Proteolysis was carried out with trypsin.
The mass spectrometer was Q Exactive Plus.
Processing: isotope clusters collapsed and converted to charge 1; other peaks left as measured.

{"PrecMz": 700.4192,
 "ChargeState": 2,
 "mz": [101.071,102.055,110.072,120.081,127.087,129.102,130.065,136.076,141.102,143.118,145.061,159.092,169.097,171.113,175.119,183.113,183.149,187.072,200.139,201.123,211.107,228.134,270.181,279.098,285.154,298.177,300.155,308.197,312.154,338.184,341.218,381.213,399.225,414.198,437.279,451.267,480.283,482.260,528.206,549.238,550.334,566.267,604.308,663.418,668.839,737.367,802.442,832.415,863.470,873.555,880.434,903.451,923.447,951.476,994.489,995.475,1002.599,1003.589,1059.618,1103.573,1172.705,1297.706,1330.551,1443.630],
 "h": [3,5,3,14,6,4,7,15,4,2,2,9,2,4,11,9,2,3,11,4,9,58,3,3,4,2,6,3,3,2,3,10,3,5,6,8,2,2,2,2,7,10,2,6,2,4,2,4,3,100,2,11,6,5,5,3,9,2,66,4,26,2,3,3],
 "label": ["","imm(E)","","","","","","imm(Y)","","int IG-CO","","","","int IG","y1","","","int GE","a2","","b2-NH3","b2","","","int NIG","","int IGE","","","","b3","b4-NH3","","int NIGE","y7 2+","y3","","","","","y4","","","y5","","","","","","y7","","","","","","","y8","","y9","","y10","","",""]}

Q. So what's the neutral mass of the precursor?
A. 1398.824 Da, found by subtracting 1.00728 from the m/z and multiplying the difference by 2.

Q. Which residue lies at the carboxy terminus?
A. It is arginine (R).

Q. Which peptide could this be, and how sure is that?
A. LNIGEPLLVYLR
Reliability: 99%